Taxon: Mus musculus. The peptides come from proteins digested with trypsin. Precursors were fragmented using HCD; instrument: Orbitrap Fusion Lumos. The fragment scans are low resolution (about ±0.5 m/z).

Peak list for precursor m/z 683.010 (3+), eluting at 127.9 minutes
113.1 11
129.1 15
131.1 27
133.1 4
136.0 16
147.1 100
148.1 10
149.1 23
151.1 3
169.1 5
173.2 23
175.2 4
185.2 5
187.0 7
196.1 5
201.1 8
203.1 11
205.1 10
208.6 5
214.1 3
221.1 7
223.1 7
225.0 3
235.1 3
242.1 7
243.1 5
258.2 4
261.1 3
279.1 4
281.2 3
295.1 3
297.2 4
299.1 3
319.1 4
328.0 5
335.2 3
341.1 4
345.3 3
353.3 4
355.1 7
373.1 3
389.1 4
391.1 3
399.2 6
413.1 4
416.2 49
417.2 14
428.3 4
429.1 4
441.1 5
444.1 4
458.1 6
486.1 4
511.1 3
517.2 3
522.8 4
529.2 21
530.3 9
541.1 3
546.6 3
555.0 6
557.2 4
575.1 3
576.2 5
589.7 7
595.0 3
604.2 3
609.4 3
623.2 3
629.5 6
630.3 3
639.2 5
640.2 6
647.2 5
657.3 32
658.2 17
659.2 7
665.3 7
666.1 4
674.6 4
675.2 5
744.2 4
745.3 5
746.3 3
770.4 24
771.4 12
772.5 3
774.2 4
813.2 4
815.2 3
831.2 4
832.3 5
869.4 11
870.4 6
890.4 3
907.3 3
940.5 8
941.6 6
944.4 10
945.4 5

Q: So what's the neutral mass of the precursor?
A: Neutral mass: 2046.008 Da; formula: (m/z − 1.00728) × 3.

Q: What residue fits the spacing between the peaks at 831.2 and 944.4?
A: For a gap of 113.2, the match is leucine or isoleucine (L/I), with residue mass 113.1.

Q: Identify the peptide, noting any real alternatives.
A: SIGMDPDDIYAVIQIPGSR
Match probability: 0.99

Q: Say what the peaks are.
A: 175.2 -> y1; 319.1 -> y3; 416.2 -> y4; 529.2 -> y5; 657.3 -> y6; 770.4 -> y7; 869.4 -> y8; 940.5 -> y9; 201.1 -> b2; 389.1 -> b4; 831.2 -> b8; 944.4 -> b9; 486.1 -> b5-H2O; 813.2 -> b8-H2O; 173.2 -> a2; 136.0 -> Imm-Y; 417.2 -> y4 iso1; 530.3 -> y5 iso1; 658.2 -> y6 iso1; 771.4 -> y7 iso1; 870.4 -> y8 iso1; 941.6 -> y9 iso1; 945.4 -> b9 iso1

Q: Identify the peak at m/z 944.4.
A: The peak at m/z 944.4 comes from b9, that is, the first 9 residues (SIGMDPDDI), charge 1+.

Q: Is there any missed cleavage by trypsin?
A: Missed sites: 0.